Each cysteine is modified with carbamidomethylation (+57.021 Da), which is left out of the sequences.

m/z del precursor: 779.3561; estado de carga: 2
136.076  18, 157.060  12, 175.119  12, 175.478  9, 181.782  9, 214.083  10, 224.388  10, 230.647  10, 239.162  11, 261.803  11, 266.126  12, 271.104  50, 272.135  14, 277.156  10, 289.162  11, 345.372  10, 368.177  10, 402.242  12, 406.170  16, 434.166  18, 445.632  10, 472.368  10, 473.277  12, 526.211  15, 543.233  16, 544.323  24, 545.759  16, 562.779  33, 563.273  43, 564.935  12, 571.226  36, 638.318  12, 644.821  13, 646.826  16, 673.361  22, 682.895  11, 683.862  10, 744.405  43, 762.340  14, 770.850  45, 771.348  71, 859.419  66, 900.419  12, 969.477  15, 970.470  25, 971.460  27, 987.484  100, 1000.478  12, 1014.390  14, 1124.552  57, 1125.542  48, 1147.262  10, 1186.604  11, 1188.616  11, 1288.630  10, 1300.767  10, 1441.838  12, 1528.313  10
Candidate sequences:
1. (fo)-QNYHQDAEAAINR	90%
Modifications: formylation on the N-terminus
Calculated mass: 1556.6968 Da
Precursor mass error: +0.6 ppm
Explained intensity: 62%
Stretches of unproven order: none
Identified fragments:
136.076  18 <imm(Y)>, 157.060  12 <b1+>, 175.119  12 <y1+>, 175.478  9 <unknown>, 181.782  9 <unknown>, 214.083  10 <unknown>, 224.388  10 <unknown>, 230.647  10 <unknown>, 239.162  11 <unknown>, 261.803  11 <unknown>, 266.126  12 <internal-HQ>, 271.104  50 <b2+>, 272.135  14 <y2-NH3+>, 277.156  10 <unknown>, 289.162  11 <y2+>, 345.372  10 <unknown>, 368.177  10 <unknown>, 402.242  12 <y3+>, 406.170  16 <a3+>, 434.166  18 <b3+>, 445.632  10 <unknown>, 472.368  10 <unknown>, 473.277  12 <y4+>, 526.211  15 <unknown>, 543.233  16 <a4+>, 544.323  24 <y5+>, 545.759  16 <unknown>, 562.779  33 <y10++>, 563.273  43 <unknown>, 564.935  12 <unknown>, 571.226  36 <b4+>, 638.318  12 <unknown>, 644.821  13 <unknown>, 646.826  16 <unknown>, 673.361  22 <y6+>, 682.895  11 <unknown>, 683.862  10 <unknown>, 744.405  43 <y7+>, 762.340  14 <unknown>, 770.850  45 <precursor-NH3++>, 771.348  71 <precursor-NH3++ 13C>, 859.419  66 <y8+>, 900.419  12 <unknown>, 969.477  15 <y9-H2O+>, 970.470  25 <y9-NH3+>, 971.460  27 <unknown>, 987.484  100 <y9+>, 1000.478  12 <unknown>, 1014.390  14 <b8+>, 1124.552  57 <y10+>, 1125.542  48 <unknown>, 1147.262  10 <unknown>, 1186.604  11 <unknown>, 1188.616  11 <unknown>, 1288.630  10 <unknown>, 1300.767  10 <unknown>, 1441.838  12 <unknown>, 1528.313  10 <unknown>

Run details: This one is from Mus musculus. Sample details: strain: CD-1 IGS. Proteolytic enzyme: trypsin. MS/MS acquired on Orbitrap Fusion.